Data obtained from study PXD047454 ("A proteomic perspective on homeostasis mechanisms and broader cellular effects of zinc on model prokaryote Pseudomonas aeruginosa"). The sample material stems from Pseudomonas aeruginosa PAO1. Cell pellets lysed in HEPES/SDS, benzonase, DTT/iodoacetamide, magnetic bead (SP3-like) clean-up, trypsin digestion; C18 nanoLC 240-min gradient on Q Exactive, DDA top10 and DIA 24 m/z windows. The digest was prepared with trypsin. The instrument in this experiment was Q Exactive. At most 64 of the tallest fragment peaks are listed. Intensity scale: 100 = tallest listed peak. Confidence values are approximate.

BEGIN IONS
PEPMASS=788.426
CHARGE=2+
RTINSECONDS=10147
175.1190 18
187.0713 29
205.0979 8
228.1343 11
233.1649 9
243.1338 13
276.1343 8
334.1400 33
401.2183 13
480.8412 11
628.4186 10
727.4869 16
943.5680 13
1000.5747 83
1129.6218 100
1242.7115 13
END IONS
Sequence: EGFIEGSEVNLLLR, 99%
Explained intensity: 89% | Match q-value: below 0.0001 | Precursor neutral mass: 1574.837 Da | Order not shown by the fragments: E1-G2, S7-E8, N10-L13
Peak identities:
175.1190,y1
628.4186,y5
727.4869,y6
943.5680,y8
1000.5747,y9
1129.6218,y10
1242.7115,y11
187.0713,b2
334.1400,b3
205.0979,int. GF
228.1343,int. NL
243.1338,int. IE